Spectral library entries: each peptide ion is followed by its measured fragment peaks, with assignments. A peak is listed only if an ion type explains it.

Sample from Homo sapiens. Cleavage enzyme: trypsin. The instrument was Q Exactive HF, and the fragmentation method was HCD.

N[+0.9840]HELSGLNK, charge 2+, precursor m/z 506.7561
102.055: 17 immonium E
110.072: 33 immonium H
129.102: 100 y1-H2O
130.087: 24 y1-NH3
147.113: 45 y1
225.099: 50 a2
235.082: 21 b2-H2O
236.066: 16 b2-NH3
244.130: 24 y2-NH3
253.092: 15 b2
261.156: 36 y2
364.126: 19 b3-H2O
382.134: 19 b3
431.259: 15 y4
449.241: 31 y8^2
497.749: 53 parent-H2O^2
518.289: 19 y5
621.256: 13 b6-H2O
631.375: 25 y6
742.403: 12 y7-H2O
760.420: 33 y7
Match confidence: secure

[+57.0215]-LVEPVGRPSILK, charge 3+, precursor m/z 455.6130
102.056: 4 immonium E
129.102: 19 y1-H2O
130.086: 15 y1-NH3
143.118: 100 a1
147.113: 23 y1
169.134: 4 PV-CO internal
173.129: 4 SI-CO internal
187.144: 3 y3^2
197.129: 15 PV internal
201.123: 13 SI internal
229.118: 8 VE internal
242.186: 40 a2
260.196: 8 y2
270.181: 6 b2
385.748: 3 y7^2
483.809: 48 y9^2
539.325: 23 y10-H2O^2
548.330: 11 y10^2
557.368: 2 y5
597.860: 5 y11^2
770.488: 5 y7
790.456: 3 b7-H2O
869.551: 3 y8
966.609: 10 y9
Match confidence: probable

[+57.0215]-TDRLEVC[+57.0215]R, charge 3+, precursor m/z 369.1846
102.055: 14 immonium E
112.087: 6 immonium R-NH3
131.082: 19 a1
133.043: 5 immonium C(cam)
158.093: 6 y1-NH3
159.077: 11 b1
175.119: 28 y1
201.123: 28 EV-CO internal
215.138: 5 LE-CO internal
217.611: 5 y3^2
229.118: 6 EV internal
243.133: 3 LE internal
272.135: 4 DR internal
318.123: 9 y2-NH3
335.149: 44 y2
399.233: 4 RLE internal
408.214: 7 y6-NH3^2
416.726: 55 y6^2
434.219: 38 y3
465.235: 14 y7-H2O^2
474.240: 100 y7^2
514.262: 8 DRLE internal
545.251: 13 y4-H2O
563.266: 14 y4
676.343: 7 y5
Match confidence: probable